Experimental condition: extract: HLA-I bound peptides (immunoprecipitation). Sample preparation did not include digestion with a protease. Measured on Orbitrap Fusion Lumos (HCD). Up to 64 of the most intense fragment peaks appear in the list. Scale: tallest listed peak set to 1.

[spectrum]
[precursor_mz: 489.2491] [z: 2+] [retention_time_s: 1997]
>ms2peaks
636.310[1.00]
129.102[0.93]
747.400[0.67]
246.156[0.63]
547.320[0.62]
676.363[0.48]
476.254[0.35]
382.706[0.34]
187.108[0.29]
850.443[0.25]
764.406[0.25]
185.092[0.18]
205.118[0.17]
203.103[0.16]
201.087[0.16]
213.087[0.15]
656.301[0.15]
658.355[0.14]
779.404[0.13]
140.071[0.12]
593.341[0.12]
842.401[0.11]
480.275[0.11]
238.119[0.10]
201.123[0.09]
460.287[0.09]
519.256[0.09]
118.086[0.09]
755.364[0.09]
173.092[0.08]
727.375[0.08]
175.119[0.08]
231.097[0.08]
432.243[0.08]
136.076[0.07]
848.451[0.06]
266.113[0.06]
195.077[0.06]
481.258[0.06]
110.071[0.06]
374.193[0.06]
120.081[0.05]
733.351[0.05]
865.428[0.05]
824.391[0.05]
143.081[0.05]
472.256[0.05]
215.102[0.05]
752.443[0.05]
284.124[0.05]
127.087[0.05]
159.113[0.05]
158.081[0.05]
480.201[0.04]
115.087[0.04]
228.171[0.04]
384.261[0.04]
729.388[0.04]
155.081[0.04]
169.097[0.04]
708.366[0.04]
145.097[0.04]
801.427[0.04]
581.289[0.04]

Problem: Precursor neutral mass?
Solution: First m/z − 1.00728, then × 2: 976.484 Da.

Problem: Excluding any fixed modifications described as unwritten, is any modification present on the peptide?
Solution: No, nothing to report.

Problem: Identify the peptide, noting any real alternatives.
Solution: ETAESRVSV [very strong, 99%]

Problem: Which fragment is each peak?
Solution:
mz,ion
118.086,y1
187.108,y2-18
203.103,a2
205.118,y2
213.087,b2-18
231.097,b2
284.124,b3-18
460.287,y4
547.320,y5
656.301,b6-18
658.355,y6-18
676.363,y6
729.388,y7-18
747.400,y7
755.364,b7-18
842.401,b8-18
848.451,y8

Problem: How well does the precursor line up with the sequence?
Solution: A theoretical m/z of 489.2485 puts the error at +1.1 ppm.

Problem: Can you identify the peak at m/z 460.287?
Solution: The ion y4 accounts for m/z 460.287: the last 4 residues (RVSV), charge 1+.